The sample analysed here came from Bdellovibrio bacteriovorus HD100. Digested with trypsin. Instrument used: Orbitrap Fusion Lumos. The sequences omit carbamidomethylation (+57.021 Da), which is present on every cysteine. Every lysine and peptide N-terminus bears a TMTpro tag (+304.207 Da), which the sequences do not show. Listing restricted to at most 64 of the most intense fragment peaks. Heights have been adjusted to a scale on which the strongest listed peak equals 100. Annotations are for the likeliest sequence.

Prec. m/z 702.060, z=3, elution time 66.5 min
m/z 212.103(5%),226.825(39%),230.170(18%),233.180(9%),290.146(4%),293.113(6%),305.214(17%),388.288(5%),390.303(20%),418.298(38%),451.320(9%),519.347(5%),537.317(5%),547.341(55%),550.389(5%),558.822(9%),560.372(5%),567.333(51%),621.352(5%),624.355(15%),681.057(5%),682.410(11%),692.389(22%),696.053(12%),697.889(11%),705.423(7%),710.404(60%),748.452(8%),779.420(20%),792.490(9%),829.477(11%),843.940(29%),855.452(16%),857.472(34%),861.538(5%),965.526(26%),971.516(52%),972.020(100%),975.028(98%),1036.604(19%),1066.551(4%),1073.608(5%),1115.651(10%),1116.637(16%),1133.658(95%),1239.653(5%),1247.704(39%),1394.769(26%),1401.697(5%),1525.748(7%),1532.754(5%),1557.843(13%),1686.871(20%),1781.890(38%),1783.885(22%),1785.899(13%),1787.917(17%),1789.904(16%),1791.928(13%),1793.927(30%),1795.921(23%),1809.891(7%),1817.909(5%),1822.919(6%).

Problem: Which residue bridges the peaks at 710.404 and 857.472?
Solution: The gap is 147.068, which matches phenylalanine (F), residue mass 147.068.

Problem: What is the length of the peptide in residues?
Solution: It contains 13 residues.

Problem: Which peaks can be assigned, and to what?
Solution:
  290.146 y2
  1036.604 y7
  1133.658 y8
  567.333 y8 2+
  1247.704 y9
  624.355 y9 2+
  1394.769 y10
  697.889 y10 2+
  1557.843 y11
  779.420 y11 2+
  1686.871 y12
  843.940 y12 2+
  418.298 b1
  547.341 b2
  710.404 b3
  857.472 b4
  971.516 b5
  965.526 b12 2+
  705.423 y3-NH3
  1115.651 y8-H2O
  1116.637 y8-NH3
  558.822 y8-NH3 2+
  692.389 b3-H2O
  390.303 a1
  519.347 a2
  682.410 a3
  829.477 a4
  696.053 precursor-H2O 3+
  212.103 int NP
  293.113 int EY
  748.452 int SIKD
  305.214 whole tag

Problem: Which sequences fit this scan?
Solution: IEYFNPGGSIKDR - confident

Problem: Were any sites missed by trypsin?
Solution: Yes, 1: after K11.

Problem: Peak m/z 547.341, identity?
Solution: The annotation at m/z 547.341 is b2, which stands for the first 2 residues (IE), charge 1+.